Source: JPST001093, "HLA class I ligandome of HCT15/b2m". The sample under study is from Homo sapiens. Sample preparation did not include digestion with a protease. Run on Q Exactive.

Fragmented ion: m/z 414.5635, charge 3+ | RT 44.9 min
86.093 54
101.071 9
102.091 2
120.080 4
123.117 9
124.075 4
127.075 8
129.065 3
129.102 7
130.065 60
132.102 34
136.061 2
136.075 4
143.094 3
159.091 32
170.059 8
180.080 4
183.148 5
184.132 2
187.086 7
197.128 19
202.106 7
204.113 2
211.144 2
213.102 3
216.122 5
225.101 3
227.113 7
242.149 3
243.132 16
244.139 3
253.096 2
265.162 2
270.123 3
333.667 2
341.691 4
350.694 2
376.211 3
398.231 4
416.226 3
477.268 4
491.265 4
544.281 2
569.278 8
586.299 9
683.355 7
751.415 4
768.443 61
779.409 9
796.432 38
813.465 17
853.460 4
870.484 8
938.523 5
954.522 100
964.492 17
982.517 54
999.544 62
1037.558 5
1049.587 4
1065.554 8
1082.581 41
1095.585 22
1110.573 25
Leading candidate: SREGRPIWQL, very strong, 99%
Calculated monoisotopic mass: 1240.6677 Da
Precursor mass error: +0.8 ppm
Matched intensity: 53%
Backbone bonds with an ion: 6 of 9
Species: Homo sapiens
Precursor neutral mass: 1240.669 Da
Matched peaks:
86.093 54 n/a
101.071 9 Imm-Q
102.091 2 n/a
120.080 4 n/a
123.117 9 n/a
124.075 4 n/a
127.075 8 n/a
129.065 3 n/a
129.102 7 n/a
130.065 60 n/a
132.102 34 y1
136.061 2 n/a
136.075 4 n/a
143.094 3 n/a
159.091 32 Imm-W
170.059 8 n/a
180.080 4 n/a
183.148 5 n/a
184.132 2 n/a
187.086 7 n/a
197.128 19 n/a
202.106 7 n/a
204.113 2 n/a
211.144 2 n/a
213.102 3 n/a
216.122 5 n/a
225.101 3 n/a
227.113 7 b2-NH3
242.149 3 y2-H2O
243.132 16 y2-NH3
244.139 3 b2
253.096 2 n/a
265.162 2 n/a
270.123 3 n/a
333.667 2 b6-NH3²⁺
341.691 4 n/a
350.694 2 n/a
376.211 3 n/a
398.231 4 y6-NH3²⁺
416.226 3 n/a
477.268 4 n/a
491.265 4 n/a
544.281 2 n/a
569.278 8 b5-NH3
586.299 9 b5
683.355 7 b6
751.415 4 n/a
768.443 61 a7
779.409 9 b7-NH3
796.432 38 b7
813.465 17 n/a
853.460 4 n/a
870.484 8 n/a
938.523 5 n/a
954.522 100 a8
964.492 17 n/a
982.517 54 b8
999.544 62 n/a
1037.558 5 n/a
1049.587 4 n/a
1065.554 8 n/a
1082.581 41 a9
1095.585 22 n/a
1110.573 25 b9